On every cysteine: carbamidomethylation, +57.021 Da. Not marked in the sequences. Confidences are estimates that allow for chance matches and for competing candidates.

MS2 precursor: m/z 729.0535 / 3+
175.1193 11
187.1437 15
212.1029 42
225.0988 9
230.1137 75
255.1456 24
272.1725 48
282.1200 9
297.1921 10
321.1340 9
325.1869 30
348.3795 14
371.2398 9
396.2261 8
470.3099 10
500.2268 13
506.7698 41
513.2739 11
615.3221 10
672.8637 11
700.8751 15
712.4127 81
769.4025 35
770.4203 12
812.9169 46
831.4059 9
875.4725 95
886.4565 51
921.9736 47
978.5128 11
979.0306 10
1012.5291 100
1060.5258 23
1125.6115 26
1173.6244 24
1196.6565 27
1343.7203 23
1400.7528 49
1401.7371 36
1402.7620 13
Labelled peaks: 175.1193 is y1; 272.1725 is y2; 371.2398 is y3; 470.3099 is y4; 712.4127 is y6; 875.4725 is y7; 1012.5291 is y8; 506.7698 is y8^2; 1125.6115 is y9; 1196.6565 is y10; 1343.7203 is y11; 1400.7528 is y12; 700.8751 is y12^2; 769.4025 is y13^2; 812.9169 is y14^2; 886.4565 is y15^2; 921.9736 is y16^2; 978.5128 is y17^2; 230.1137 is b3; 1060.5258 is b11; 1173.6244 is b12; 255.1456 is y2-17; 212.1029 is b3-18; 325.1869 is b4-18; 396.2261 is b5-18; 225.0988 is int. SH; 282.1200 is int. SHG
Candidates, best first:
  GATLAFSHGFAIHYNQVVPR (very strong)
Monoisotopic mass: 2184.1229 Da
Precursor mass error: +7.2 ppm
Share of listed intensity explained: 85%
Measured neutral mass: 2184.139 Da
Residues whose order the peaks leave open: G1-T3, N15-Q16

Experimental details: Enzyme used for proteolysis: trypsin. Measured on Q Exactive.